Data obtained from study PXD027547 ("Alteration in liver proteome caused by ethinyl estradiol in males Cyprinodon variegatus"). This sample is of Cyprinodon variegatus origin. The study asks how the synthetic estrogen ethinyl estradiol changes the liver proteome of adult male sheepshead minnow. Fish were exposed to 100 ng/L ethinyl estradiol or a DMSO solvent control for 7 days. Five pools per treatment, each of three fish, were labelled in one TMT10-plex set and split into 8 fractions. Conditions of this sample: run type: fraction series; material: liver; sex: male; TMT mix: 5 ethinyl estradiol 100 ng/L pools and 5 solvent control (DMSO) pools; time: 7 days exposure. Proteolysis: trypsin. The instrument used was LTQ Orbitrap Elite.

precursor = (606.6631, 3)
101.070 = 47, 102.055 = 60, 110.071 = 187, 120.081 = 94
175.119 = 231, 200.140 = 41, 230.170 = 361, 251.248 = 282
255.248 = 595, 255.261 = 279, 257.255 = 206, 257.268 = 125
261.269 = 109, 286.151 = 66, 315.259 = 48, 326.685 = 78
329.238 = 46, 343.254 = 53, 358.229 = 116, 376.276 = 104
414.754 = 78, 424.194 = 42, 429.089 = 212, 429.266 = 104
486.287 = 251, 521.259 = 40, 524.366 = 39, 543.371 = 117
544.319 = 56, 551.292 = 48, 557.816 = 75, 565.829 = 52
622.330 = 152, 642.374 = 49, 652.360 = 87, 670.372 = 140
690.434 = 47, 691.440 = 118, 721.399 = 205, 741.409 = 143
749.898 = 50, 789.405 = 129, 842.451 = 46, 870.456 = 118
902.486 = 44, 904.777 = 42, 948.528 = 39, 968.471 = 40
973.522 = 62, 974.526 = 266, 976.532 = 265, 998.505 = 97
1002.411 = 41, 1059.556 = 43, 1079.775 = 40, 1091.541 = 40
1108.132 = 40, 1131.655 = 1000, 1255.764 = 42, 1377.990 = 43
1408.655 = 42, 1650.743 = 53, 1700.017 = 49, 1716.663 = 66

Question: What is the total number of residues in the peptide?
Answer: Number of residues: 15.

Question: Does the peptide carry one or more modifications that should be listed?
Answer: Affirmative: a TMT 6/10/11-plex tag on the N-terminus.

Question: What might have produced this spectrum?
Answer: [TMT6plex]-QAGPSAEQVVATFQR [firm]

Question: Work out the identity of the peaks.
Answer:
ion	m/z
imm(Q)	101.070
imm(E)	102.055
imm(F)	120.081
y_1	175.119
intact tag	230.170
y_2-NH3	286.151
b_1	358.229
b_2	429.266
b_3	486.287
y_4	551.292
y_5	622.330
a_5	642.374
b_5-H2O	652.360
b_5	670.372
y_6	721.399
b_6	741.409
b_7	870.456
y_8	948.528
b_8	998.505
y_9-H2O	1059.556